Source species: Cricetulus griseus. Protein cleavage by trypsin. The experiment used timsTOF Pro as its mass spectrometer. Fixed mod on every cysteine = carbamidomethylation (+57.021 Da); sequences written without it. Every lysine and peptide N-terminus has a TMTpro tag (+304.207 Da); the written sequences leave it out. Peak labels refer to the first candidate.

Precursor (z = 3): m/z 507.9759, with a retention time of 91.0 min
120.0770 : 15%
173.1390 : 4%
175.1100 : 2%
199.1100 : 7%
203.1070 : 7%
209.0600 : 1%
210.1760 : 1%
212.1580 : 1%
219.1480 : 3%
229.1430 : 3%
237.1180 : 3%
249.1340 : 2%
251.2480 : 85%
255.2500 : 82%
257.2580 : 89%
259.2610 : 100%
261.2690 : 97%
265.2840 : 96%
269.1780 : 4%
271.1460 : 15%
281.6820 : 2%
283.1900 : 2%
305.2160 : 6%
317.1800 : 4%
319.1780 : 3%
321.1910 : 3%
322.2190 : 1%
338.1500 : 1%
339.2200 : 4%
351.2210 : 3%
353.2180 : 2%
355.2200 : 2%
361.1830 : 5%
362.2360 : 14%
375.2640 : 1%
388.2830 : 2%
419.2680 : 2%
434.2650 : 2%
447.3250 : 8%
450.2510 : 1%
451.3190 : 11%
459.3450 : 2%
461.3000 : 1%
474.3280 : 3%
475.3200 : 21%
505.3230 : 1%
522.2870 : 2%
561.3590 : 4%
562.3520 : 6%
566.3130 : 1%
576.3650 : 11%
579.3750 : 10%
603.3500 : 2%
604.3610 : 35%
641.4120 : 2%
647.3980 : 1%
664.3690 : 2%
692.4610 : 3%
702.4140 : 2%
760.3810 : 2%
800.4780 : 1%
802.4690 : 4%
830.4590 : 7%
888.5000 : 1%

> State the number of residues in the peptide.
The peptide has 8 residues.

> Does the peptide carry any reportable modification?
None to report.

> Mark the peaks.
ion	m/z
y1	451.32
y2	579.38
y3	692.46
b1	362.24
b2	475.32
b3	604.36
b5	830.46
y2-NH3	562.35
y2-NH3(2+)	281.68
a2	447.33
a3	576.37
whole tag	305.22

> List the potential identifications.
- GLEPEIQK - 0.99

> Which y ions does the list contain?
y1, y2 and y3.

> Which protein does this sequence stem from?
Centrosomal protein of 131 kDa isoform X1 (Cep131, A0A9J7JNT5), residues 706 to 713; number of other genes with the same peptide: 1.